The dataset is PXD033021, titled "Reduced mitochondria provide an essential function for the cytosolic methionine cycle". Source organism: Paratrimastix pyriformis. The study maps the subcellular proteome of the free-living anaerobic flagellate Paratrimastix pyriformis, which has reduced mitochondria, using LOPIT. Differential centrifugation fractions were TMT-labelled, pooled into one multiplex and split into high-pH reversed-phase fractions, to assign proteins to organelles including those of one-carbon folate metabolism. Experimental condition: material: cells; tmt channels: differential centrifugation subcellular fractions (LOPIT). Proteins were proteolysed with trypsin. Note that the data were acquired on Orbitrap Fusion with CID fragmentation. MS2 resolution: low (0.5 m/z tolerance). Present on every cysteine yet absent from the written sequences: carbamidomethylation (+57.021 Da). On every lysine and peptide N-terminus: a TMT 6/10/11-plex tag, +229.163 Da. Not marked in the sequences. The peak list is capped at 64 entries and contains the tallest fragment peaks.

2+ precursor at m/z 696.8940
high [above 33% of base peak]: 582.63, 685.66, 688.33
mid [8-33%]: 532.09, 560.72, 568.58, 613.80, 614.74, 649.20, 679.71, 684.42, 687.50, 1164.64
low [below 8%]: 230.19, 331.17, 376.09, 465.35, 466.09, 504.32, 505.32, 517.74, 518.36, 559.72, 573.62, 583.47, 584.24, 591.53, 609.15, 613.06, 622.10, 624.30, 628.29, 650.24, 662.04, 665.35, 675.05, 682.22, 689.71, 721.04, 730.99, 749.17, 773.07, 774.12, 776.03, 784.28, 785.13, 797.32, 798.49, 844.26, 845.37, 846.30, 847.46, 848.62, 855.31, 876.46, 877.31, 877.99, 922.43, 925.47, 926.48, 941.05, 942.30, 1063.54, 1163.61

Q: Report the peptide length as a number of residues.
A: Length: 11 residues.

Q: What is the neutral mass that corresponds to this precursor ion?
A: From (m/z − 1.00728) × 2 we get 1391.773 Da.

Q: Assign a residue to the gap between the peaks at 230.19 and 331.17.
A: The distance between the peaks is 100.98, which fits the residue mass of threonine (T), 101.05.

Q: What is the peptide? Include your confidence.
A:
* LVQNIGAHTPN [85%]

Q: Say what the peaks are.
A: 230.19 [y2]; 331.17 [y3]; 532.09 [b8++]; 582.63 [b9++]; 684.42 [b4]; 925.47 [b7]; 1163.61 [b9]

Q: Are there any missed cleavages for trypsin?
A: No.